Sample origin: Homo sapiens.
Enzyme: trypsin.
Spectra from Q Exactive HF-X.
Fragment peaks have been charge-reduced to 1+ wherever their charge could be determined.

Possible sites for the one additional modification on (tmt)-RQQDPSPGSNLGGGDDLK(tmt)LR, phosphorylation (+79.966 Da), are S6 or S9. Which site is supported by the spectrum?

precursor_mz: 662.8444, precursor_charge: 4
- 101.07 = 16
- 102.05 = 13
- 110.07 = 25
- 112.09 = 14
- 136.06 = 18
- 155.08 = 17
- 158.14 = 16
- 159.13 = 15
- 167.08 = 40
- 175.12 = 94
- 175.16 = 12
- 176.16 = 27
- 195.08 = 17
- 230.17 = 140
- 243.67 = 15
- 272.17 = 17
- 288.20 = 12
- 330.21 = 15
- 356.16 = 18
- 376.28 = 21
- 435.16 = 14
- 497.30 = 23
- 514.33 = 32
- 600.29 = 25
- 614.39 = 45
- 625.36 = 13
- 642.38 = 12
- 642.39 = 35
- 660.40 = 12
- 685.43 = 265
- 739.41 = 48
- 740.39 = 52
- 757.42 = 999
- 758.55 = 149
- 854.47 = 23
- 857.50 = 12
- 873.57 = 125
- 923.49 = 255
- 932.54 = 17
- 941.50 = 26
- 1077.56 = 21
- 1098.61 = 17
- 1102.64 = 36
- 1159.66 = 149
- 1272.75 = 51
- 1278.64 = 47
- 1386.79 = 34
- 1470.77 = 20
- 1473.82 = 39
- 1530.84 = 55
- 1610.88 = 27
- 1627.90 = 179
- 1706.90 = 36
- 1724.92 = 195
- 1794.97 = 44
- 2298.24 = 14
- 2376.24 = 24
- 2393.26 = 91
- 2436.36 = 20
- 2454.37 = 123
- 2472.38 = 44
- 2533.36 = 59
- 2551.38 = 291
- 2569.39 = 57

On the basis of y12 at 1473.82, y13 at 1530.84 and y14 at 1627.90, the site that fits is S6, not S9. The modification resides on S6; written in full, (tmt)-RQQDPS(ph)PGSNLGGGDDLK(tmt)LR.

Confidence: almost certain
What each peak is: 757.42 b4 | 923.49 b6-H3PO4 | 1627.90 y14 | 758.55 y4 | 1159.66 y9 | 230.17 whole tag | 873.57 y5 | 175.12 y1 | 1530.84 y13 | 740.39 b4-NH3 | 1272.75 y10 | 739.41 b4-H2O | 1278.64 b10-H3PO4 | 614.39 a3 | 1473.82 y12 | 1102.64 y8 | 642.39 b3 | 1386.79 y11 | 514.33 b2 | 1610.88 y14-NH3 | 497.30 b2-NH3 | 854.47 b5 | 1077.56 b8-H3PO4 | 356.16 int. PGSN | 155.08 int. PG | 101.07 imm Q | 112.09 imm R-NH3 | 625.36 b3-NH3 | 288.20 y2